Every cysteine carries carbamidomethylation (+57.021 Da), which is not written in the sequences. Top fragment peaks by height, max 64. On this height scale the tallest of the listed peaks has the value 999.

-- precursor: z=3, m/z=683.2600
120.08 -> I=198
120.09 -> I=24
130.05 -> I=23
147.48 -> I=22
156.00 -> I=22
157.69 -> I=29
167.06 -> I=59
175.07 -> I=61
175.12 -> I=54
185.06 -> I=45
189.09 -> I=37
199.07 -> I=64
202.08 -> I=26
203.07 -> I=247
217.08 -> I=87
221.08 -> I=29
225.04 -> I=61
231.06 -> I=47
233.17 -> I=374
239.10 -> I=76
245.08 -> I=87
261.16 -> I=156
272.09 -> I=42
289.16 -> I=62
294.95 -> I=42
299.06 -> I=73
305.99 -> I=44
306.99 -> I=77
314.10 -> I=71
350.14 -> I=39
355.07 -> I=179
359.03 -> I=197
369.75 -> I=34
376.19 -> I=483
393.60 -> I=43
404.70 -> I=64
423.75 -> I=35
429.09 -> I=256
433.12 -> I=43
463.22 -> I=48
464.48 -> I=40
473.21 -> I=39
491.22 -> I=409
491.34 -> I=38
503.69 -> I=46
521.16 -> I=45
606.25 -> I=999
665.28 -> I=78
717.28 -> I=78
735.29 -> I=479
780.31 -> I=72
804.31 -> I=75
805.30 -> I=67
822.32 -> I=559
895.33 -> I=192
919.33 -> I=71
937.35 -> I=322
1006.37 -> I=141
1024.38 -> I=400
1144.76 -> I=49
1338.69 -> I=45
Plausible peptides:
1. LFDSSDDDESDSEDDSNR, 90%
Theoretical neutral mass: 2046.7410 Da
Mass error: +8.4 ppm
Backbone bonds with an ion: 14 of 17
Source protein: Nucleolar protein 8 (NOL8, Q76FK4)
Residues: 834-851
Assigned peaks: 120.08 -> immonium F, 175.07 -> internal-SS, 175.12 -> y1, 185.06 -> internal-DS-H2O, 189.09 -> internal-ES-CO, 199.07 -> internal-ES-H2O, 202.08 -> internal-SN, 203.07 -> internal-DS, 217.08 -> internal-ES, 231.06 -> internal-DD, 233.17 -> a2, 245.08 -> internal-DE, 261.16 -> b2, 289.16 -> y2, 376.19 -> y3, 433.12 -> internal-SDDD, 463.22 -> b4, 473.21 -> y4-H2O, 491.22 -> y4, 503.69 -> y9-H2O 2+, 606.25 -> y5, 665.28 -> b6, 717.28 -> y6-H2O, 735.29 -> y6, 780.31 -> b7, 804.31 -> y7-H2O, 805.30 -> y7-NH3, 822.32 -> y7, 895.33 -> b8, 919.33 -> y8-H2O, 937.35 -> y8, 1006.37 -> b9-H2O, 1024.38 -> b9

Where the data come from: The sample analysed here came from Homo sapiens. Proteins were proteolysed with trypsin. Fragmentation mode: HCD.